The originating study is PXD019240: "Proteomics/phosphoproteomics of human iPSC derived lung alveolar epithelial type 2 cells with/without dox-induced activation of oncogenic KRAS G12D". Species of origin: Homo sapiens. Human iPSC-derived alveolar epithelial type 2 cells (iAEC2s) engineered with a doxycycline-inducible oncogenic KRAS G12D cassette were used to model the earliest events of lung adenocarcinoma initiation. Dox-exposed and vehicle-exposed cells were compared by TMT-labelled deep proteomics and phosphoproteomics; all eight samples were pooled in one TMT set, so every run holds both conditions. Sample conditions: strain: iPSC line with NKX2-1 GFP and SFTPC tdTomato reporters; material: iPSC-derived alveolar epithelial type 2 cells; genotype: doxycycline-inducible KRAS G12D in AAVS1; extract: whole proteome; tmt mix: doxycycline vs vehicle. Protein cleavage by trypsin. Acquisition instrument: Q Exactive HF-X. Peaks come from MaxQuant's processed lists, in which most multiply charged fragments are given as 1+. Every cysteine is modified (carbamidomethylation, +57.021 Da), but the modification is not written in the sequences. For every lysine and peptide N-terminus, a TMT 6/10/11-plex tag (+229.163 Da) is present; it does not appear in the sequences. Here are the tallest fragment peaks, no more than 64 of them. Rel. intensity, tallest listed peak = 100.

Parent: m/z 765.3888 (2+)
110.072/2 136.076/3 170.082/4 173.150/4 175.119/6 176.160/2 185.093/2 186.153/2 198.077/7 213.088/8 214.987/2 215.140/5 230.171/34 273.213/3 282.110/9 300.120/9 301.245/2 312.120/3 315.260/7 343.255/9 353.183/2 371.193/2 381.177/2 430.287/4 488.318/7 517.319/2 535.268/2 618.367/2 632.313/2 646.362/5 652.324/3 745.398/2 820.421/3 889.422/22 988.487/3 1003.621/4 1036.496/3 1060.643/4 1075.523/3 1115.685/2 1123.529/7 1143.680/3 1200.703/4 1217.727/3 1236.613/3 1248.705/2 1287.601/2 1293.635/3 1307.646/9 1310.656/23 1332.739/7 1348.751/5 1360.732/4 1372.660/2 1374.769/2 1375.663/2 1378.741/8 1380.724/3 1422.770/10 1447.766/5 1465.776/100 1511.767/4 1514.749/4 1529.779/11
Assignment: LSSEKGM(ox)GCS (0.90)
Molecular formula: C56[13C]8H110N14[15N]2O22S2
Calculated mass: 1528.7631 Da
Explained intensity: 25%
Backbone bonds with an ion: 6 of 9
Protein: Poly(rC)-binding protein 1 (PCBP1, Q15365)
Residues: 347-356
Protein's organism: Homo sapiens
Measured neutral mass: 1528.763 Da
Order taken from the database: M7-S10
Fragment assignments: 343.255 = b1 +L, 430.287 = b2 +S, 517.319 = b3 +S, 646.362 = b4 +E, 1003.621 = b5 +K, 1060.643 = b6 +G, 820.421 = y6-64, 1036.496 = y8-64, 1123.529 = y9-64, 1143.680 = b7-64, 1200.703 = b8-64, 1360.732 = b9-64, 315.260 = a1, 618.367 = a4, 1529.779 = precursor, 230.171 = intact tag